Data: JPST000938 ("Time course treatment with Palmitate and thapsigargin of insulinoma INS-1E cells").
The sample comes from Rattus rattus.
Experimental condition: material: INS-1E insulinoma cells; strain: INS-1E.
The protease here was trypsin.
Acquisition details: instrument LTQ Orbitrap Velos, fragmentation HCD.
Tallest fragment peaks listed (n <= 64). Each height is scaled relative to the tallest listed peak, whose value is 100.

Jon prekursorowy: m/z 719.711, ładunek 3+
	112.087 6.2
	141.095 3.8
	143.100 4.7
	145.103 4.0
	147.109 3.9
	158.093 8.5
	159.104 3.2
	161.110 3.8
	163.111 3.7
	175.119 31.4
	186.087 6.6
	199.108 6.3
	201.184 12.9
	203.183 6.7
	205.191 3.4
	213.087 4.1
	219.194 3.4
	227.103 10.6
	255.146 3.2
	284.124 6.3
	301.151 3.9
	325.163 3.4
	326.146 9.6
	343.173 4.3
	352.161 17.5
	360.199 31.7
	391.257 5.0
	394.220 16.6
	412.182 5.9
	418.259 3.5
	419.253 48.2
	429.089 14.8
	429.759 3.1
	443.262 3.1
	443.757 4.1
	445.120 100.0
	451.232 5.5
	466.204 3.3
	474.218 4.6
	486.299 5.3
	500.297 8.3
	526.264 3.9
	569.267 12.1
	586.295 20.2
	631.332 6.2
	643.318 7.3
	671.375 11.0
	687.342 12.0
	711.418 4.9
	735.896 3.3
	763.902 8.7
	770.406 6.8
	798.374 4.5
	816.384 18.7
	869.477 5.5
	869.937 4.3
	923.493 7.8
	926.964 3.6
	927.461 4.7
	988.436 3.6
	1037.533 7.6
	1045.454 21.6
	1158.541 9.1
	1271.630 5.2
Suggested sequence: (itraq8)-NPDRVLIGGDETPEGQR (prob. 99%)
Modifications: an iTRAQ 8-plex tag on the N-terminus
Molecular formula: C83[13C]7H149N28[15N]O32
Matched intensity: 57%
Bond coverage: 13 of 16
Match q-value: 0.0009
Source protein: UDP-glucose 6-dehydrogenase (Ugdh, O70199)
Neutral mass: 2156.111 Da
Residues the ladder does not order: P2-D3, P13-E14, G15-Q16
Annotation: 175.119 is y1 | 360.199 is y3 | 586.295 is y5 | 687.342 is y6 | 816.384 is y7 | 466.204 is y8++ | 988.436 is y9 | 1045.454 is y10 | 1158.541 is y11 | 1271.630 is y12 | 763.902 is y14++ | 869.937 is y16++ | 419.253 is b1 | 631.332 is b3 | 394.220 is b4++ | 443.757 is b5++ | 500.297 is b6++ | 671.375 is b10++ | 735.896 is b11++ | 158.093 is y1-NH3 | 343.173 is y3-NH3 | 569.267 is y5-NH3 | 798.374 is y7-H2O | 770.406 is b4-NH3 | 869.477 is b5-NH3 | 391.257 is a1 | 186.087 is GQ internal | 199.108 is TP internal | 213.087 is PD internal | 227.103 is PE internal | 284.124 is PEG internal | 412.182 is PEGQ internal | 112.087 is Imm-R-NH3